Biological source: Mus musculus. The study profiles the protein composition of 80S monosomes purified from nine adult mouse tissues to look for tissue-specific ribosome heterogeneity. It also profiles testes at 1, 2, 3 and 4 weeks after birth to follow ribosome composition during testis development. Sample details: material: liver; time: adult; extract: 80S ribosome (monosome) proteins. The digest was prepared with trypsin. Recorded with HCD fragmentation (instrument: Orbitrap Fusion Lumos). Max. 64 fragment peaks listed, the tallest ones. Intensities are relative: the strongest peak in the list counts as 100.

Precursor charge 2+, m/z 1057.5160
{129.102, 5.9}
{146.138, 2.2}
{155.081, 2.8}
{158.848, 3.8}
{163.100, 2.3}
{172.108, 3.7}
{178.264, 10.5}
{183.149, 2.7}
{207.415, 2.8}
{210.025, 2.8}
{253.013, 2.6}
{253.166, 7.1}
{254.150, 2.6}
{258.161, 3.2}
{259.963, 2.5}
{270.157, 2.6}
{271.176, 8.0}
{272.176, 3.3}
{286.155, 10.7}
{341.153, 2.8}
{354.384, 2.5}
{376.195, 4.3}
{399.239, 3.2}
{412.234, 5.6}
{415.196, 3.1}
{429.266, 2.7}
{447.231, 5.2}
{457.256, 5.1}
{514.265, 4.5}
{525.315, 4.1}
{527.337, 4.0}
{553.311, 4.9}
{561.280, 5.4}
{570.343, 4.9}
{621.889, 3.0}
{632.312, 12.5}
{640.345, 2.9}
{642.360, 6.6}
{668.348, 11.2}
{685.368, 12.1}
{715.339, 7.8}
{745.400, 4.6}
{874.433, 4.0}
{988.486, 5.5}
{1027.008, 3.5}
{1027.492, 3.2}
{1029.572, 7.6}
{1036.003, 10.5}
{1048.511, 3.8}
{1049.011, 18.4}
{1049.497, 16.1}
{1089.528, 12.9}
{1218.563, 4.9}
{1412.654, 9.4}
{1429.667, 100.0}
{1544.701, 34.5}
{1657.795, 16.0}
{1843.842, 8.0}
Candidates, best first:
#1 [Carbamyl]-KVWLDPNETNEIANANSR - 0.90
Formula: C89H140N28O32
Calculated monoisotopic mass: 2113.0188 Da
Error: -0.7 ppm
Explained intensity: 74%
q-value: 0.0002
Taxon: Mus musculus
Marked peaks:
* 1429.667 = y13
* 1544.701 = y14
* 1049.011 = p-NH3(2+)
* 1657.795 = y15
* 1089.528 = y10
* 632.312 = y6
* 685.368 = b5
* 668.348 = b5-NH3
* 286.155 = int. VW
* 1412.654 = y13-NH3
* 1843.842 = y16
* 271.176 = b2
* 715.339 = y13(2+)
* 253.166 = b2-H2O
* 988.486 = y9
* 561.280 = y5
* 447.231 = y4
* 457.256 = b3
* 1218.563 = y11
* 570.343 = b4
* 553.311 = b4-NH3
* 745.400 = y7
* 514.265 = int. VWLD
* 376.195 = y3
* 874.433 = y8
* 1048.511 = p-H2O(2+)
* 172.108 = b1
* 399.239 = int. VWL
* 258.161 = int. VW-CO
* 415.196 = int. WLD
* 429.266 = a3
* 254.150 = b2-NH3